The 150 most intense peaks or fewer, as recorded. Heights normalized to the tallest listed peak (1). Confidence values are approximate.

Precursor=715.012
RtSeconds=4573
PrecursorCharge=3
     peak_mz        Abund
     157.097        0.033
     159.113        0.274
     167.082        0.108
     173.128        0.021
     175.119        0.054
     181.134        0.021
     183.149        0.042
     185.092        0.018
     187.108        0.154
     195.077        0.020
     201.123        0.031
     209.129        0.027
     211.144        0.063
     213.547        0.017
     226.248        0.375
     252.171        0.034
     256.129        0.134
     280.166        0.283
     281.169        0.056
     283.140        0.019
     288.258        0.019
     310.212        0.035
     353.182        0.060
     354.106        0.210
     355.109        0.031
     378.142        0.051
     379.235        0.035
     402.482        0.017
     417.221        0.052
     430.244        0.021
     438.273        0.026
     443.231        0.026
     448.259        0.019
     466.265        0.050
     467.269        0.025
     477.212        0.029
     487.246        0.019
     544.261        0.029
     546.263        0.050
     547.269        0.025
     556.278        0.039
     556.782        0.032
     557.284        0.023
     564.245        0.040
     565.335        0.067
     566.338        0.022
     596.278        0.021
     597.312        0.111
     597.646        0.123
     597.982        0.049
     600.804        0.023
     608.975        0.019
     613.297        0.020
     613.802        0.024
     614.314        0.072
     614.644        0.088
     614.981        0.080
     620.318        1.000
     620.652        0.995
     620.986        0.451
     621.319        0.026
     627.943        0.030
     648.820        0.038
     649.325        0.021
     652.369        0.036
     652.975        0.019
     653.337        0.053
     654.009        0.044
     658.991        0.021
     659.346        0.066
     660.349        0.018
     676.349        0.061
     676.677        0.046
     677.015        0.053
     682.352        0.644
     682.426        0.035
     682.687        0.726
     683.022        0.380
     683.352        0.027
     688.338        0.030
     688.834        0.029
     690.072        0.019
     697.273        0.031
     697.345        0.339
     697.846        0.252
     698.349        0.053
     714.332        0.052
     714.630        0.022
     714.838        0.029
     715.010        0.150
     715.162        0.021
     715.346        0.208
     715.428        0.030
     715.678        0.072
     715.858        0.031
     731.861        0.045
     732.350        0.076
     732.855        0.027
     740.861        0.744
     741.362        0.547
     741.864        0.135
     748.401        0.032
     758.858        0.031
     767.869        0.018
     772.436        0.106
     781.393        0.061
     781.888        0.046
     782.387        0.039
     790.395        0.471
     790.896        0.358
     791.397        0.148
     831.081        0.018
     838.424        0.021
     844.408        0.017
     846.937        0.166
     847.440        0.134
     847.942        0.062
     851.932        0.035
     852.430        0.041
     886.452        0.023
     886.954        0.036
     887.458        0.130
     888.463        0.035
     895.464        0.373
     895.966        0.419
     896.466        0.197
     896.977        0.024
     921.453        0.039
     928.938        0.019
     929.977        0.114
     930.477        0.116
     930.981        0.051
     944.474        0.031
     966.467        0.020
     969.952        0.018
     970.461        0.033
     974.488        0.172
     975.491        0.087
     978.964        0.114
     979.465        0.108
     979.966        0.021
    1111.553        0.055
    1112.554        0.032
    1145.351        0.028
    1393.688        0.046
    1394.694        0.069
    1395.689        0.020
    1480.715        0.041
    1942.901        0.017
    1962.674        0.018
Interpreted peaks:
mz,ion
157.10,SP-CO internal
159.11,a2
167.08,SP-H2O internal
175.12,y1
183.15,PL-CO internal
185.09,SP internal
187.11,b2
211.14,PL internal
256.13,b3-H3PO4
283.14,PAN internal
310.21,PLV internal
353.18,b4-H3PO4
354.11,b3
355.11,b3 13C
378.14,S[Phospho]PL internal
417.22,y3
466.27,b5-H3PO4
467.27,b5-H3PO4 13C
477.21,VS[Phospho]PL internal
546.26,y4
547.27,y4 13C
556.28,y9 2+
556.78,y9 2+ 13C
557.28,y9 2+ 13C2
564.25,b5
565.34,b6-H3PO4
566.34,b6-H3PO4 13C
597.31,y16 3+
597.65,y16 3+ 13C
597.98,y16 3+ 13C2
613.30,y10 2+
613.80,y10 2+ 13C
648.82,y11 2+
649.33,y11 2+ 13C
652.37,b7-H3PO4
652.98,y17 3+
659.35,y5
660.35,y5 13C
682.35,precursor-H3PO4 3+
682.69,precursor-H3PO4 3+ 13C
683.02,precursor-H3PO4 3+ 13C2
683.35,precursor-H3PO4 3+ 13C3
688.34,y12-H2O 2+
688.83,y12-H2O 2+ 13C
697.35,y12 2+
697.85,y12 2+ 13C
698.35,y12 2+ 13C2
715.01,precursor 3+
715.35,precursor 3+ 13C
715.68,precursor 3+ 13C2
731.86,y13-H2O 2+
732.35,y13-NH3 2+
732.86,y13-NH3 2+ 13C
740.86,y13 2+
741.36,y13 2+ 13C
741.86,y13 2+ 13C2
772.44,y6
781.39,y14-H2O 2+
781.89,y14-H2O 2+ 13C
782.39,y14-H2O 2+ 13C2
790.40,y14 2+
790.90,y14 2+ 13C
791.40,y14 2+ 13C2
838.42,y15-NH3 2+
846.94,y15 2+
847.44,y15 2+ 13C
847.94,y15 2+ 13C2
886.45,y16-H2O 2+
886.95,y16-NH3 2+
887.46,y7
888.46,y7 13C
895.46,y16 2+
895.97,y16 2+ 13C
896.47,y16 2+ 13C2
929.98,y17-H3PO4 2+
930.48,y17-H3PO4 2+ 13C
930.98,y17-H3PO4 2+ 13C2
969.95,y17-H2O 2+
970.46,y17-H2O 2+ 13C
974.49,y8
975.49,y8 13C
978.96,y17 2+
979.47,y17 2+ 13C
979.97,y17 2+ 13C2
1111.55,y9
1112.55,y9 13C
1393.69,y12
1394.69,y12 13C
1395.69,y12 13C2
1480.72,y13
ID: SVS[Phospho]PLVSPANHSDLLENQR
Posterior probability: 0.99
Mods: phosphorylation on S3
Intensity explained: 69%
Bonds covered: 16 of 18
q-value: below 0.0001
Precursor neutral mass: 2142.014 Da

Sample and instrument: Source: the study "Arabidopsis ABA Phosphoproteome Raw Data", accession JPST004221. Taxon: Arabidopsis thaliana. Recorded for this sample: strain: Col-0; genotype: wild type; material: root; treatment: abscisic acid (ABA); dose: 50 µM; time: 0 min; extract: phosphopeptide enrichment (HAMMOC). The digestion used trypsin. The instrument in this experiment was Q Exactive; ions were fragmented by HCD.